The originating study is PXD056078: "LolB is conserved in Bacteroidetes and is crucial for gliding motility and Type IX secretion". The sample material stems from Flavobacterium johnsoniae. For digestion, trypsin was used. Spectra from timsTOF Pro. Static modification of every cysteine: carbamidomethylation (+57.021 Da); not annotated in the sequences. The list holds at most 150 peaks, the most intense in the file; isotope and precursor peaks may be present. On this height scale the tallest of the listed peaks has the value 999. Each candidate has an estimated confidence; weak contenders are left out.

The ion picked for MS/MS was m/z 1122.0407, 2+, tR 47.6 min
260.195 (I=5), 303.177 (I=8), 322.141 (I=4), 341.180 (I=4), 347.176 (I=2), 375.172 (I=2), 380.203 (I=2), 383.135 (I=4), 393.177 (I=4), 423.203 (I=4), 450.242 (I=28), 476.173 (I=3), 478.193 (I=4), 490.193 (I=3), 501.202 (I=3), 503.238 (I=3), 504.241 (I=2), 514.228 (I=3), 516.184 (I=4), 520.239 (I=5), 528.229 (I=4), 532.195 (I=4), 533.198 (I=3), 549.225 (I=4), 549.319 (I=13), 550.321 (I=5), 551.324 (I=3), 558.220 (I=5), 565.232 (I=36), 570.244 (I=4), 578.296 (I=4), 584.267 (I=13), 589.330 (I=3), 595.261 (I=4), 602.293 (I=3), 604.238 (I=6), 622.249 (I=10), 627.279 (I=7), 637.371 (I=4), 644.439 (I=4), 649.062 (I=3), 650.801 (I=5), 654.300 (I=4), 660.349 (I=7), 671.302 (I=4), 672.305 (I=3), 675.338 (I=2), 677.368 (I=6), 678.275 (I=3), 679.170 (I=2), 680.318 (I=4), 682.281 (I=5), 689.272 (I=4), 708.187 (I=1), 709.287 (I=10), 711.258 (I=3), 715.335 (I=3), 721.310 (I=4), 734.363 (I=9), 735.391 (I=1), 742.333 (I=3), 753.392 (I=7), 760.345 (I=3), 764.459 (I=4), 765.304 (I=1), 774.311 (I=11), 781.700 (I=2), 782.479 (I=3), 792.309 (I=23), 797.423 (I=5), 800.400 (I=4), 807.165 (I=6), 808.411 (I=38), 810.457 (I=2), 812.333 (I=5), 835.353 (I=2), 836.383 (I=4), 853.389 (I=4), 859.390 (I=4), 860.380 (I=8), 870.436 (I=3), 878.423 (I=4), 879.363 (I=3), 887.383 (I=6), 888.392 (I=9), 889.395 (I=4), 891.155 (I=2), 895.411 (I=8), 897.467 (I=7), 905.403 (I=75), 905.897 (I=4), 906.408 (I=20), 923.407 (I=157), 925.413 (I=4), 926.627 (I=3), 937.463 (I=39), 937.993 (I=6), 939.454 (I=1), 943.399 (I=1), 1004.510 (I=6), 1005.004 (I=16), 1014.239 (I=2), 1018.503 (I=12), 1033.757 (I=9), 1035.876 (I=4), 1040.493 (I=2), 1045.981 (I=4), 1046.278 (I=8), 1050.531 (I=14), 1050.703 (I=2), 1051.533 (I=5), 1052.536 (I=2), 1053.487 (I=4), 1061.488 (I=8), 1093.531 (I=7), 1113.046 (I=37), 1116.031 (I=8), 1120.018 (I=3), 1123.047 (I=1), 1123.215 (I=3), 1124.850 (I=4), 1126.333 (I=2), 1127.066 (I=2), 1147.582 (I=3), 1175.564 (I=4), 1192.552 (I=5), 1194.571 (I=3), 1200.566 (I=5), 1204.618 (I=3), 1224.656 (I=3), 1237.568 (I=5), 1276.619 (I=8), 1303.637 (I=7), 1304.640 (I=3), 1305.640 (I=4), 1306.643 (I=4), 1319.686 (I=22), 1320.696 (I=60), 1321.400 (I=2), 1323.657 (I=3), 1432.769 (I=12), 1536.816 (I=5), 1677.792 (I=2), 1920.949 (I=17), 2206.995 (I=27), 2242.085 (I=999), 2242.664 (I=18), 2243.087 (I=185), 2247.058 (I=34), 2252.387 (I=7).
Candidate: YASAGDGSTIPTAIEMQVFQR selected as M+1
Probability correct: 90%
Modified residues: none
Chemical formula: C97H152N26O33S
Intensity explained: 77%
Bond coverage: 15 of 20
Order not fixed by the main ion series: Y1-A2, G5-D6, P11-A13, Q20-R21
Peak identities:
303.177 → y2+
450.242 → y3+
549.319 → y4+
677.368 → y5+
808.411 → y6+
937.463 → y7+
1050.531 → y8+
1319.686 → y11+
660.349 → y11++
1432.769 → y12+
1920.949 → y18+
1004.510 → y19++
322.141 → b3+
393.177 → b4+
565.232 → b6+
622.249 → b7+
709.287 → b8+
923.407 → b10+
1192.552 → b13+
1305.640 → b14+
1204.618 → y10-H2O+
375.172 → b4-H2O+
604.238 → b7-H2O+
792.309 → b9-H2O+
905.403 → b10-H2O+
1113.046 → precursor-NH3++
2242.085 → precursor+
550.321 → y4+ 13C
551.324 → y4+ 13C2
906.408 → b10-H2O+ 13C
1005.004 → y19++ 13C
1051.533 → y8+ 13C
1052.536 → y8+ 13C2
1306.643 → b14+ 13C
1320.696 → y11+ 13C
2243.087 → precursor+ 13C